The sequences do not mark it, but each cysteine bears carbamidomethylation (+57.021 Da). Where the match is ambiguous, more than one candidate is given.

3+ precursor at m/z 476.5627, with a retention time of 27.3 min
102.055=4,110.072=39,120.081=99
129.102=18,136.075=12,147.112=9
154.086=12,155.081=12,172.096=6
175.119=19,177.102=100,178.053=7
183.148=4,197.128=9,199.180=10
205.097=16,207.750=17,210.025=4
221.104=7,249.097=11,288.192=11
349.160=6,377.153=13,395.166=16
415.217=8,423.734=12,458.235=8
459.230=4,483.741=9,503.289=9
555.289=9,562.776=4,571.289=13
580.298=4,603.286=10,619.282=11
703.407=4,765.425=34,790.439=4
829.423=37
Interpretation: GFEQHPIGNGPM[Oxidation]K
Probability: 90%
Competing matches: none close
Modifications: oxidation on M12 | Molecular formula: C62H94N18O19S | Calculated monoisotopic mass: 1426.6663 Da | Intensity explained: 69% | Cleavages seen: 5 of 12 | From protein: Oligopeptide/dipeptide ABC transporter periplasmic protein (RAM_42085, A0A9R0UDA5) | Location: 197-209 | Species: Amycolatopsis mediterranei
Explained peaks: 102.06 immonium E; 110.07 immonium H; 120.08 immonium F; 129.10 y1-H2O; 147.11 y1; 155.08 int(GP); 177.10 a2; 205.10 b2; 377.15 int(EQH-H2O); 395.17 int(EQH); 415.22 y8++; 483.74 y9++; 555.29 y6-CH4SO; 603.29 y11-H2O++; 619.28 y6; 765.43 y8-CH4SO; 829.42 y8

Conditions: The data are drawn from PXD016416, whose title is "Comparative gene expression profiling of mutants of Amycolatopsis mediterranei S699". The sample under study is from Amycolatopsis mediterranei S699. Conditions of this sample: material: cells. The digest was prepared with trypsin. The instrument was Q Exactive.